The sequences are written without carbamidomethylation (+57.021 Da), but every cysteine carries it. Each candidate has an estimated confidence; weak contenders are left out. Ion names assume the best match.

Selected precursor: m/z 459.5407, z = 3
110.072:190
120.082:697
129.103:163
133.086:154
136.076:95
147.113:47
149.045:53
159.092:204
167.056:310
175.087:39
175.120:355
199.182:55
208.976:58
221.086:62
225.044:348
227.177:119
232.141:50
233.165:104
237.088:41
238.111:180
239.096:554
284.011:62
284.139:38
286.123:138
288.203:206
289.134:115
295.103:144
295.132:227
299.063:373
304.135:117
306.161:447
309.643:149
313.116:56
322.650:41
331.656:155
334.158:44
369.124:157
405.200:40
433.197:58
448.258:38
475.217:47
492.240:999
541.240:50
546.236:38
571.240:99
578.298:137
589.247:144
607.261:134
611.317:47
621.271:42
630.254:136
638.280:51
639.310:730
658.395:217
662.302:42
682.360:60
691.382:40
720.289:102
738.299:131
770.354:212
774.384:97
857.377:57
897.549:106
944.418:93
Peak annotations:
mz,ion
175.120,y1 +R
306.161,y2 +M
492.240,y3 +W
639.310,y4 +F
770.354,y5 +M
857.377,y6 +S
944.418,y7 +S
541.240,y8 2+ +H
638.280,y10 2+ +GH
433.197,b4
607.261,b6 +SS
304.135,b6 2+
738.299,b7 +M
289.134,y2-NH3
475.217,y3-NH3
238.111,y3-NH3 2+
589.247,b6-H2O
295.132,b6-H2O 2+
720.289,b7-H2O
405.200,a4
334.158,int. FW
110.072,imm H
120.082,imm F
159.092,imm W
Top hit: TGHHSSMFWMR 99%
Molecular formula: C60H85N19O15S2
Theoretical neutral mass: 1375.5914 Da
Cleavages seen: 9 of 10
Protein: Protein arginine N-methyltransferase 5 (PRMT5, O14744)
Position in protein: 144-154
Species: Homo sapiens
Precursor neutral mass: 1375.600 Da

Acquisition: The sample was prepared from Homo sapiens. Fragmentation = HCD.